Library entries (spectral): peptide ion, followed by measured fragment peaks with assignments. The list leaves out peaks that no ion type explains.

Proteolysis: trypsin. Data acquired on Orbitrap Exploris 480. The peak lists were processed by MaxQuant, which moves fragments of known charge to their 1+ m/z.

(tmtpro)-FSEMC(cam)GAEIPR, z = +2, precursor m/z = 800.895
175.119	13	y1
255.145	25	y2-NH3
272.171	23	y2
305.214	12	intact tag
385.256	12	y3
452.283	4	b1
642.355	6	y6
668.355	10	b3
933.427	15	y8
1016.444	6	b6
1087.484	6	b7
1149.496	12	y10
1216.530	10	b8
1600.775	100	prec
How sure: 99%

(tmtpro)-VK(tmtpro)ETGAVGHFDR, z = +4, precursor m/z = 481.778
110.071	57	imm H
158.092	8	y1-NH3
167.092	12	GH-CO internal
175.118	57	y1
195.087	14	GH internal
305.213	17	intact tag
404.281	19	b1
437.213	53	y3
533.839	12	b4++
574.271	65	y4
631.292	86	y5
730.358	21	y6
836.583	40	b2
858.419	22	y8
965.623	20	b3
1123.692	100	b5
1166.734	37	a6
1194.729	74	b6
How sure: 99%